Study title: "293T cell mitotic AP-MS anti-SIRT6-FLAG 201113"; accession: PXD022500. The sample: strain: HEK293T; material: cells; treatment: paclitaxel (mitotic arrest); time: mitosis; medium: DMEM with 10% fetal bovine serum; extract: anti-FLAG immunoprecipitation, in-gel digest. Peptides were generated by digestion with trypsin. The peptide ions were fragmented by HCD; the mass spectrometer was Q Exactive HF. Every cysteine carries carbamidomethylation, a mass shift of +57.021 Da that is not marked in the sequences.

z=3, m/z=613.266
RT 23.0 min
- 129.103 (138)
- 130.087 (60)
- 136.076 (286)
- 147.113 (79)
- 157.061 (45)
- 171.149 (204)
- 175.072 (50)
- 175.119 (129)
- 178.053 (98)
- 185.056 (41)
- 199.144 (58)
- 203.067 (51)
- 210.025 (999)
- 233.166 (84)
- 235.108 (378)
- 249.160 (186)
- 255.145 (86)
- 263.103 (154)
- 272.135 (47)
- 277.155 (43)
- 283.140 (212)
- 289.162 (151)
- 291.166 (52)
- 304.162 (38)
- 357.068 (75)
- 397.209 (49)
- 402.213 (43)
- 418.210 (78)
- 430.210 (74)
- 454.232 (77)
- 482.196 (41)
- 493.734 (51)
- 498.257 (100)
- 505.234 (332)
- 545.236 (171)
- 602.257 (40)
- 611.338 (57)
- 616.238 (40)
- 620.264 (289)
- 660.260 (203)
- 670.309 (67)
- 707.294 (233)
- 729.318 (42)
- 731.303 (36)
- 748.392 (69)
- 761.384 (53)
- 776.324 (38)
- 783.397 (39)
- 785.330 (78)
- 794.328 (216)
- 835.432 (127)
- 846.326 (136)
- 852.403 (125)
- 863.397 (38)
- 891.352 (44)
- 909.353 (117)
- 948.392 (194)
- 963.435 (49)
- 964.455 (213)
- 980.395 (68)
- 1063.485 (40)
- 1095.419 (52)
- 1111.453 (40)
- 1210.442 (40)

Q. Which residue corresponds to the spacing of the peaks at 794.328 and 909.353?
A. Gap of 115.025 observed, consistent with residue mass 115.027 for aspartate (D).

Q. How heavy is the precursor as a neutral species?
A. Take the m/z, subtract 1.00728, multiply what remains by 3, and you get 1836.776 Da.

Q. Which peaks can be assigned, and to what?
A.
ion	m/z
a2+	171.149
y1+	175.119
b2+	199.144
y2-NH3+	272.135
int(PGQ)	283.140
y2+	289.162
int(PGQF)	430.210
y4+	505.234
int(PGQFD)	545.236
y5-H2O+	602.257
y5+	620.264
int(PGQFDD)	660.260
y6+	707.294
y7-H2O+	776.324
y7+	794.328
y8-H2O+	891.352
y8+	909.353
y9+	980.395
y10+	1095.419
y11+	1210.442

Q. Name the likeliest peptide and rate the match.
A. VVPGQFDDADSSDSENR
Estimated confidence: 0.99

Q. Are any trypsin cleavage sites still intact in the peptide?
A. No.

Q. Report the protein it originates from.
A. Serine/threonine-protein kinase RIO1 (RIOK1, Q9BRS2), residues 11 to 27.

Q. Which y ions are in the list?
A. y1, y2, y4, y5, y6, y7, y8, y9, y10 and y11.